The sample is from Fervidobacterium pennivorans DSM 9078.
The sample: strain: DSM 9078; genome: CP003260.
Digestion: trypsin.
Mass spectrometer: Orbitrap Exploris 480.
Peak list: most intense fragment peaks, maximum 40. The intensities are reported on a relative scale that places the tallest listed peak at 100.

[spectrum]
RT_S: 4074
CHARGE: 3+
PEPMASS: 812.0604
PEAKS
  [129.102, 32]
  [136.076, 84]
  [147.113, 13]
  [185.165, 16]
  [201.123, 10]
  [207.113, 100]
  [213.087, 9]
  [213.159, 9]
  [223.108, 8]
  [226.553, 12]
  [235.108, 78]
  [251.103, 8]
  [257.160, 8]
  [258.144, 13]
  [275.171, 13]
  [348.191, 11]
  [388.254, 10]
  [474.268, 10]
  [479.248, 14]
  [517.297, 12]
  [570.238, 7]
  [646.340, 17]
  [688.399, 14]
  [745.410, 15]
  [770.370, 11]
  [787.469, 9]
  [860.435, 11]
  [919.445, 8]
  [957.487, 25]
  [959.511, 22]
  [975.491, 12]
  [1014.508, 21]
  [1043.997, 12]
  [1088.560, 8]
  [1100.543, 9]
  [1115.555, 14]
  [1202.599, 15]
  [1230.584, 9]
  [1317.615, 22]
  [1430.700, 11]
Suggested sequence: AYLSYYDKLSDTGPDVEEIQK
Conf.: high
Modifications: none
Elemental formula: C109H164N24O39
Theoretical neutral mass: 2433.1588 Da
Precursor error: +0.3 ppm
Intensity explained: 80%
Bond coverage: 15 of 20
Protein: Diguanylate cyclase (GGDEF) domain-containing protein (Ferpe_0785, H9UBK9)
Organism: Fervidobacterium pennivorans
Precursor neutral mass: 2433.159 Da
Order not shown by the fragments: A1-Y2, S4-K8
Peaks accounted for: 147.113 is y1, 275.171 is y2, 388.254 is y3, 517.297 is y4, 646.340 is y5, 745.410 is y6, 860.435 is y7, 957.487 is y8, 479.248 is y8++, 1014.508 is y9, 1115.555 is y10, 1230.584 is y11, 1317.615 is y12, 1430.700 is y13, 1043.997 is y18++, 1100.543 is y19++, 235.108 is b2, 348.191 is b3, 129.102 is y1-H2O, 257.160 is y2-H2O, 258.144 is y2-NH3, 207.113 is a2, 201.123 is int(LS), 213.087 is int(PD), 223.108 is int(SY-CO), 251.103 is int(SY), 570.238 is int(PDVEE), 136.076 is imm(Y)